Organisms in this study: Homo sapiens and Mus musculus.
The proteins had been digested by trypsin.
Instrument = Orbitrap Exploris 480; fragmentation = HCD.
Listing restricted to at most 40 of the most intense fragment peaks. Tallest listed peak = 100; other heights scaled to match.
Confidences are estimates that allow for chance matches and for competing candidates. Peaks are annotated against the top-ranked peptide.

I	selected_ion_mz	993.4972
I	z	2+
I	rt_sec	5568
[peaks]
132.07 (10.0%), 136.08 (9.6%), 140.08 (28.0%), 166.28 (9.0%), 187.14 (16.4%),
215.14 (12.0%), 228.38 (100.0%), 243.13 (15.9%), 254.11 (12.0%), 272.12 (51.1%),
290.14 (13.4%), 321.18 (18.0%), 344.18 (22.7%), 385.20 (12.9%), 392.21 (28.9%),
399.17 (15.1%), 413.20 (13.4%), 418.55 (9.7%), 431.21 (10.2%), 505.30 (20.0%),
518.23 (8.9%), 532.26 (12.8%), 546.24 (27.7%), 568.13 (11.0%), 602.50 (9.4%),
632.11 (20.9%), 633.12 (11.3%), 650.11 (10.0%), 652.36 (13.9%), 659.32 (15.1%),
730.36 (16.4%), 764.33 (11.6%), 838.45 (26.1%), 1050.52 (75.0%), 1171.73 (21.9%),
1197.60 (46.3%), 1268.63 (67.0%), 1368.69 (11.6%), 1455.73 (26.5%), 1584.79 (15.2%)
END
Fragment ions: 321.18 [y3], 392.21 [y4], 505.30 [y5], 652.36 [y6], 838.45 [y7], 1050.52 [y9], 1197.60 [y10], 1268.63 [y11], 290.14 [b3], 532.26 [b5], 272.12 [b3-H2O], 385.20 [b4-H2O], 187.14 [int. TL-CO], 215.14 [int. TL], 243.13 [int. LE], 344.18 [int. TLE], 399.17 [int. PDW], 431.21 [int. STLE], 546.24 [int. FPDW], 659.32 [int. PDWFI]
Candidate peptides:
  TSTLESVAFPDWFIASSK [almost certain, 99%]
Mods: none
Matched intensity: 59%
From protein: Interleukin-36 gamma (IL36G, Q9NZH8)
Taxon: Homo sapiens
Order taken from the database: T1-T3, L4-E5, S6-V7, P10-D11, S16-K18